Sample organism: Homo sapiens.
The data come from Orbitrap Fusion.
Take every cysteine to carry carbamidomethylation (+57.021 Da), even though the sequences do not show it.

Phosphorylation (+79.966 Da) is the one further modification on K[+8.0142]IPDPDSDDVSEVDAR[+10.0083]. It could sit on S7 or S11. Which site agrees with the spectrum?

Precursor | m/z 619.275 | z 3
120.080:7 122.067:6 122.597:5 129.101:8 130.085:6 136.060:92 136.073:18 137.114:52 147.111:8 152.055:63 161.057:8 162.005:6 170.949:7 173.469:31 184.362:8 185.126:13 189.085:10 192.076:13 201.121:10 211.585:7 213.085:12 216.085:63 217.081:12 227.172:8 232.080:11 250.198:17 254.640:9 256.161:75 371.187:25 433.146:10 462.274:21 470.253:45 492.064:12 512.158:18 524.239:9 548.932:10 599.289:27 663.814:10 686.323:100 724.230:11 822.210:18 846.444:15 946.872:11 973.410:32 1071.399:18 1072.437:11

Checked against y6 at 686.323 and b9 at 1071.399: S7 fits, no fit for S11. The site of modification is S7; the peptide is K[+8.0142]IPDPDS[+79.9663]DDVSEVDAR[+10.0083].

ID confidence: 0.99
Peak identities:
ion	m/z
y1	185.126
b2	250.198
y2	256.161
y3	371.187
b4	462.274
y4	470.253
y5	599.289
y6	686.323
b9	1071.399